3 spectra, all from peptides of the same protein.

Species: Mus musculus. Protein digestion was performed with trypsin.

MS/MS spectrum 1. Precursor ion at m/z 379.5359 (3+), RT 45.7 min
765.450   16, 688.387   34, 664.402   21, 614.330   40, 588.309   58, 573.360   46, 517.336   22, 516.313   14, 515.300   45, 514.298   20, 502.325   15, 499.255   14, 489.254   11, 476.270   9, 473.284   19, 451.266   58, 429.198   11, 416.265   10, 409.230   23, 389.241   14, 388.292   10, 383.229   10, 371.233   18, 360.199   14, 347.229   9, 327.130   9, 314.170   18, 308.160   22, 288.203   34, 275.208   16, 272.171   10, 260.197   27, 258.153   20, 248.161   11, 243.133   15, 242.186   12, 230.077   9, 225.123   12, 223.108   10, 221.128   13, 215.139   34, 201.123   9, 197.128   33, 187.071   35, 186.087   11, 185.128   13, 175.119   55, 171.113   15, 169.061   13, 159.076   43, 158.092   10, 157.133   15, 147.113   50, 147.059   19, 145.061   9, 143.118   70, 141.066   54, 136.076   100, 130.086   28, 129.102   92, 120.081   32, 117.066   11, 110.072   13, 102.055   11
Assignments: immonium E (102.055), immonium F (120.081), y1-H2O (129.102), y1-NH3 (130.086), y1 (147.113), a2 (158.092), b2-NH3 (169.061), b2 (186.087), y2 (275.208), y6++ (383.229), y3 (388.292), y4 (517.336), y5 (664.402), y6 (765.450)
What it could be: {"ANDATFEIKK": "99%"}

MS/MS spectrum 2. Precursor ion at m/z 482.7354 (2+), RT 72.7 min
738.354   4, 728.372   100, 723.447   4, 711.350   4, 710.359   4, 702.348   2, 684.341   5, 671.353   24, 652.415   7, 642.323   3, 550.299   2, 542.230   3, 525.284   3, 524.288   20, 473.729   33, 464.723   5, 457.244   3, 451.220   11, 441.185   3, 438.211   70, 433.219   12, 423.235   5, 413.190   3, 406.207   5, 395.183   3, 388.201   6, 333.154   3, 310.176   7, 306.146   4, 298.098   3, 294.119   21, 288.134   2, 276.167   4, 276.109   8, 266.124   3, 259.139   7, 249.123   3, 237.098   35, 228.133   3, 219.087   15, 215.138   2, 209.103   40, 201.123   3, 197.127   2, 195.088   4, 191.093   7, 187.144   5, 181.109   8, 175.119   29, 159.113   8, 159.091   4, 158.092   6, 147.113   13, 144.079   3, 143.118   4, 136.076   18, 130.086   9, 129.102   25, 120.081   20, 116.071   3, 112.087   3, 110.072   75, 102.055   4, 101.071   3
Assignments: immonium H (110.072), immonium R-NH3 (112.087), immonium F (120.081), y1-NH3 (158.092), y1 (175.119), internal HG (195.088), a2 (209.103), b2-H2O (219.087), b2 (237.098), internal FT (249.123), y2-NH3 (259.139), a3 (266.124), b3-H2O (276.109), y2 (276.167), internal GFT-H2O (288.134), b3 (294.119), internal GFT (306.146), y3-NH3 (406.207), a4 (413.190), y3 (423.235), y7++ (433.219), b4 (441.185), precursor-H2O++ (473.729), y4 (524.288), b5 (542.230), y5 (671.353), y6-H2O (710.359), y6-NH3 (711.350), y6 (728.372)
What it could be: {"(fo)-AHGFTFTR": "85%", "something unlisted": "15%"}

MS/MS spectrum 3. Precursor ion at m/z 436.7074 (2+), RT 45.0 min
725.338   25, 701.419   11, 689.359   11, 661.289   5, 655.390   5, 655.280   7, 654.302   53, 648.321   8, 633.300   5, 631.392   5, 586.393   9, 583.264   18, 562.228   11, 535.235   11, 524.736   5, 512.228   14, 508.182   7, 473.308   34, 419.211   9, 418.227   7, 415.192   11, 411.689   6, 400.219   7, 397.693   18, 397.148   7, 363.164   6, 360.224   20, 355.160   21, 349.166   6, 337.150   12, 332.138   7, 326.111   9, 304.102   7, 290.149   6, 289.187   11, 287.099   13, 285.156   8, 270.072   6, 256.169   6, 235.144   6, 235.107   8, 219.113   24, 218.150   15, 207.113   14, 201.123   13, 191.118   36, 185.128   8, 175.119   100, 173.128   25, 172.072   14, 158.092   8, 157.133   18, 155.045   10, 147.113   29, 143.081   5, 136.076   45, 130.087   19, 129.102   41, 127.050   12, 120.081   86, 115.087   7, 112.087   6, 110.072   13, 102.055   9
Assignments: immonium R-NH3 (112.087), internal AA-CO (115.087), immonium F (120.081), immonium Y (136.076), internal AA (143.081), y1-NH3 (158.092), y1 (175.119), a2 (191.118), internal AY-CO (207.113), b2 (219.113), internal AY (235.107), b3 (290.149), y2-NH3 (332.138), y2 (349.166), y3 (512.228), y4 (583.264), y5 (654.302), y6 (725.338)
What it could be: {"FAAAYC(pam)R": "90%"}

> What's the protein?
Pyruvate dehydrogenase E1 component subunit alpha, somatic form, mitochondrial (Pdha1, P35486).

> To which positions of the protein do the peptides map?
ANDATFEIKK (31-40), AHGFTFTR (120-127), FAAAYCR (268-274).

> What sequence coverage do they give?
A total of 25 of 390 residues (6%).